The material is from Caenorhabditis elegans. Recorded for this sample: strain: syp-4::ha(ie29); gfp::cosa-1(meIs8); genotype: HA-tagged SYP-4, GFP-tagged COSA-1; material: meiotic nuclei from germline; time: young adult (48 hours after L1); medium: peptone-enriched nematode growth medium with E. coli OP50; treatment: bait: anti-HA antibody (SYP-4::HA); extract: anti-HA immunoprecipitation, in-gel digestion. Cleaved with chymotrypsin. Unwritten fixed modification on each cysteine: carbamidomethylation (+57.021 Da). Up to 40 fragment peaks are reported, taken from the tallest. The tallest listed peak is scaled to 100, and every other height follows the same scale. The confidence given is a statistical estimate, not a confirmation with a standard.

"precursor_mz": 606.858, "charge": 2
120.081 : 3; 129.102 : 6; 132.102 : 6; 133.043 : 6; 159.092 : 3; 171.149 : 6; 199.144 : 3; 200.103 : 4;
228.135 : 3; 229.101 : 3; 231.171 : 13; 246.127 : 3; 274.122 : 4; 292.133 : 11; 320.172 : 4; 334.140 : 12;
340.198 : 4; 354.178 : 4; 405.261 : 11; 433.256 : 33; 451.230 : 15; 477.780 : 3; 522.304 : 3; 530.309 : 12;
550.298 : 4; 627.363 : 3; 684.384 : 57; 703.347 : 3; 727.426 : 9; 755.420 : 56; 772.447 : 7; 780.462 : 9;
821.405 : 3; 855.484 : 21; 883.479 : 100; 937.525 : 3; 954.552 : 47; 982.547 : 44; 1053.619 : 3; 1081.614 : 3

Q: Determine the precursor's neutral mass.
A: Using (m/z − 1.00728) × 2, the mass is 1211.701 Da.

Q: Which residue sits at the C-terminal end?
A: L/I (leucine or isoleucine).

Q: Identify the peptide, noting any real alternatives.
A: RYLPPGAQVVL (0.99)

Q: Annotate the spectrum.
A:
y1: 132.10
internal VV-CO: 171.15
internal VV: 199.14
internal AQ: 200.10
internal QV: 228.14
y2: 231.17
b2: 320.17
internal PGAQ: 354.18
a3: 405.26
b3: 433.26
internal PPGAQ: 451.23
b4: 530.31
internal PPGAQV: 550.30
b5: 627.36
b6: 684.38
a7: 727.43
b7: 755.42
y8: 780.46
a8: 855.48
b8: 883.48
a9: 954.55
b9: 982.55
a10: 1053.62
b10: 1081.61

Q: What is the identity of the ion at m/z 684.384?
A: The peak at m/z 684.384 is b6: the first 6 residues (RYLPPG), charge 1+.

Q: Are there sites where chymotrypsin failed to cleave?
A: 1, on the C-terminal side of Y2.

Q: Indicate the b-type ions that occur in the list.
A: b2, b3, b4, b5, b6, b7, b8, b9 and b10.